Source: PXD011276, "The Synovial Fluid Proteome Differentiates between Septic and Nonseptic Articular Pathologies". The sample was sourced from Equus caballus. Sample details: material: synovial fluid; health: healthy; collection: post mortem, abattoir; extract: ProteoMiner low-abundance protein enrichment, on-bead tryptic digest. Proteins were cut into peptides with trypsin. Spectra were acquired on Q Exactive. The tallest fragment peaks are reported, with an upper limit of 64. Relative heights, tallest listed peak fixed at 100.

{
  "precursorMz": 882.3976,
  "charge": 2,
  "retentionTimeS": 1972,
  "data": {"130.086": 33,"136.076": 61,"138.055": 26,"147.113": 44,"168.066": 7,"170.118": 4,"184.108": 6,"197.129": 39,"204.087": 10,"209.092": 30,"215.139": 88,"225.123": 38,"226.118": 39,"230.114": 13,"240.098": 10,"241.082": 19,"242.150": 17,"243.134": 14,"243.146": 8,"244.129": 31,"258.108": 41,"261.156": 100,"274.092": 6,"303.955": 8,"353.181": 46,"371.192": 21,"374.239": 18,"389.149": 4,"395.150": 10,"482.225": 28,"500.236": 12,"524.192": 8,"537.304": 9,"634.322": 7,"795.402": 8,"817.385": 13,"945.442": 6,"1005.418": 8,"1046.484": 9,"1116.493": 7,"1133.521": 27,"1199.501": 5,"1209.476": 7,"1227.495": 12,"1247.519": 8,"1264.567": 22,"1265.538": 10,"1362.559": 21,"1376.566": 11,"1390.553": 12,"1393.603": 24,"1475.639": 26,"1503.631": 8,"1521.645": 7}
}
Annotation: nothing assigned
Call: no peptide assigned
Precursor neutral mass: 1762.781 Da